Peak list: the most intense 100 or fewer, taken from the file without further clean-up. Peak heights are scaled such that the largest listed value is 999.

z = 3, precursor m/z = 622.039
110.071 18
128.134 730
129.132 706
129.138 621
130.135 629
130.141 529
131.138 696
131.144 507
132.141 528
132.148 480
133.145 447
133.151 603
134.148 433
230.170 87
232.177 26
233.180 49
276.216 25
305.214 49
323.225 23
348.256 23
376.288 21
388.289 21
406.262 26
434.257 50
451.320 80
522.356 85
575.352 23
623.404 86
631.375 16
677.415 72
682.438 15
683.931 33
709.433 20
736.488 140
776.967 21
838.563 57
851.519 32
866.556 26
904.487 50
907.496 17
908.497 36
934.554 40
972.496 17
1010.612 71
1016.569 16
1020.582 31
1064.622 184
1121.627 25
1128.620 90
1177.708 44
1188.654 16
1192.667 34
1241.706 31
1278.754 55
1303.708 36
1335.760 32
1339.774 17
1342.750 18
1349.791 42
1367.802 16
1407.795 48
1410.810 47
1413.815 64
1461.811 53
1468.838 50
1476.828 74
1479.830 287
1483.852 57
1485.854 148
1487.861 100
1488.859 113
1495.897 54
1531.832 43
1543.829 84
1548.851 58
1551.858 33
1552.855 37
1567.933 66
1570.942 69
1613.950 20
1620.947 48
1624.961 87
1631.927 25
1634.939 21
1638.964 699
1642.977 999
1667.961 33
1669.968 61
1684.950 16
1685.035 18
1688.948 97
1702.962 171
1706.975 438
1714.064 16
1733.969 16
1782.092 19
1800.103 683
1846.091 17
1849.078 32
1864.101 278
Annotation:
- y1 +K[TMTpro], 451.320
- y2 +A, 522.356
- y4 +LT, 736.488
- y5 +D, 851.519
- b1 +[TMTpro]-E, 434.257
- b2 +K[TMTpro], 866.556
- b4 +M[Oxidation]D, 1128.620
- b5 +L, 1241.706
- b6 +T, 1342.750
- y6-64, 934.554
- b4-64, 1064.622
- b5-64, 1177.708
- b6-64, 1278.754
- b7-64, 1349.791
- a1, 406.262
- a2, 838.563
- prec, 1864.101
- cleaved tag, 305.214
- reporter, 128.134
- reporter, 129.132
- reporter, 129.138
- reporter, 130.135
- reporter, 130.141
- reporter, 131.138
- reporter, 131.144
- reporter, 132.141
- reporter, 132.148
- reporter, 133.145
- reporter, 133.151
- reporter, 134.148
Potential peptides:
* [TMTpro]-EK[TMTpro]M[Oxidation]DLTAK[TMTpro] (very likely, 90%)
Theoretical neutral mass: 1863.0957 Da | Share of listed intensity explained: 58% | Cleavages seen: 7 of 7 | Species: Rattus norvegicus | Order not fixed by the main ion series: none

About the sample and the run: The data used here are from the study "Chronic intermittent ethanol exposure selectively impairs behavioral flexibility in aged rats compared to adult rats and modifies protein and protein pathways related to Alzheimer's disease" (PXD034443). Sample organism: Rattus norvegicus. Proteolytic enzyme: trypsin. The data come from Q Exactive HF.